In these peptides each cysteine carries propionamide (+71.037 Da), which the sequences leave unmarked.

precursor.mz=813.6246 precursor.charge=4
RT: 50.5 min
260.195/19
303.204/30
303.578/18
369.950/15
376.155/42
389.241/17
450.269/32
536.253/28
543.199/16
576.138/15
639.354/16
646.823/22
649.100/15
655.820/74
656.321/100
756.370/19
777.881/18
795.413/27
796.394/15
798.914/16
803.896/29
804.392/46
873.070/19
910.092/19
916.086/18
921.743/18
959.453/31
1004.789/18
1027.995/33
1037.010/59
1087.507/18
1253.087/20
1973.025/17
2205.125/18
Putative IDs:
#1 DLM[+15.9949]LEESDQTPTDKIENEEQDEQKEIK via the M+1 peak | 55%
Identified fragments: 260.195 -> y2+ | 376.155 -> b3+ | 389.241 -> y3+ | 1027.995 -> y17-H2O++ | 1037.010 -> y17++ | 1087.507 -> y18++

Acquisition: The sample comes from Bos taurus. Experimental condition: strain: German Holstein; material: kidney cortex and medulla; medium: total mixed ration, 15% crude protein. Proteins were cut into peptides with trypsin. Instrument used: Q Exactive HF.